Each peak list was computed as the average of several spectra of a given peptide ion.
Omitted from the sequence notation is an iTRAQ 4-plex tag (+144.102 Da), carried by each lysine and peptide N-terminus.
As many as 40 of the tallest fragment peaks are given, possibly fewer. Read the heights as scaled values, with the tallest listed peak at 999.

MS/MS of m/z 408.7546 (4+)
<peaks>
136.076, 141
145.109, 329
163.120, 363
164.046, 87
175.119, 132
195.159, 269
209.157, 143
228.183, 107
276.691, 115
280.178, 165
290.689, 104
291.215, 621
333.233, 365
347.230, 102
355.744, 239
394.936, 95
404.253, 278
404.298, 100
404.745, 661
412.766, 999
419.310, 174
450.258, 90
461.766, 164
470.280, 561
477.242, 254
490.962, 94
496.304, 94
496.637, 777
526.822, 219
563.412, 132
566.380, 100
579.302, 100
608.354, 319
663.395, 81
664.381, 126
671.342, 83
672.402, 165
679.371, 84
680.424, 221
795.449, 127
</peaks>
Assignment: KYIDNFKK - 99%
Modifications: only the fixed ones
Chemical formula: C66[13C]12H126N16[15N]4O17
Calculated monoisotopic mass: 1630.9894 Da
Bond coverage: 7 of 7
Assigned peaks:
* 136.076 = Imm-Y
* 145.109 = cleaved tag
* 209.157 = b1(2+)
* 290.689 = b2(2+)
* 291.215 = y1
* 347.230 = b3(2+)
* 355.744 = y3(2+)
* 404.253 = precursor-18(4+)
* 404.745 = b4(2+)
* 412.766 = y4(2+)
* 461.766 = b5(2+)
* 470.280 = y5(2+)
* 526.822 = y6(2+)
* 563.412 = y2
* 608.354 = y7(2+)

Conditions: The origin of the sample is Plasmodium falciparum. The fragments were produced by HCD.